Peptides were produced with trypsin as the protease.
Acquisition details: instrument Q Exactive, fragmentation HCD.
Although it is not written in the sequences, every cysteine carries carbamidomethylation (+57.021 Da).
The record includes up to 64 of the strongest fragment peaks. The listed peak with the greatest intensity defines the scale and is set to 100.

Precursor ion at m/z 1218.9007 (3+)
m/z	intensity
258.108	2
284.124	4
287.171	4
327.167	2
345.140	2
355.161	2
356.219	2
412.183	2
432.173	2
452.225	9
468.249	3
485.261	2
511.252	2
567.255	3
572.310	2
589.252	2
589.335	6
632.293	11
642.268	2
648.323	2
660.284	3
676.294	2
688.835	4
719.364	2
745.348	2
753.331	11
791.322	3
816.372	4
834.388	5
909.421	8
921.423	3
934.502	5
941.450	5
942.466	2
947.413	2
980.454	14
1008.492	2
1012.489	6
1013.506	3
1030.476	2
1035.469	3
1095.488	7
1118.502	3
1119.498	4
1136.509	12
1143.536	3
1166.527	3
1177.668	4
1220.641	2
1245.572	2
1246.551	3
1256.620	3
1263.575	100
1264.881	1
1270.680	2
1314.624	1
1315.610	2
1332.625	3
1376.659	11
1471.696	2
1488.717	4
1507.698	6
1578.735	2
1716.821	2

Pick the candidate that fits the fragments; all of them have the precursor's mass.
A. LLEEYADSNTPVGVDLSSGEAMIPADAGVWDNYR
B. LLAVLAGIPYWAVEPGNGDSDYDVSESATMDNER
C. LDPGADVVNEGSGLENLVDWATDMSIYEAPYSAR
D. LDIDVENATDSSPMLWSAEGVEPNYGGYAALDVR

A fits best. The counts of b and y ions that match are 24 for A, 0 for B, 0 for C and 2 for D.

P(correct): 99%
What each peak is:
258.108 → internal GEA
284.124 → internal PAD
345.140 → internal SGEA
355.161 → internal PADA
356.219 → b3
412.183 → internal PADAG
452.225 → y3
485.261 → b4
511.252 → internal PADAGV
567.255 → y4
632.293 → y11++
648.323 → b5
688.835 → y12++
719.364 → b6
745.348 → y13-H2O++
753.331 → y5
816.372 → b7-H2O
834.388 → b7
909.421 → y7
921.423 → b8
980.454 → y8
1035.469 → b9
1095.488 → y9
1118.502 → b10-H2O
1119.498 → b10-NH3
1136.509 → b10
1166.527 → y10
1245.572 → y11-H2O
1246.551 → y11-NH3
1263.575 → y11
1314.624 → b12-H2O
1315.610 → b12-NH3
1332.625 → b12
1376.659 → y12
1471.696 → b14-NH3
1488.717 → b14
1507.698 → y13
1578.735 → y14
1716.821 → b16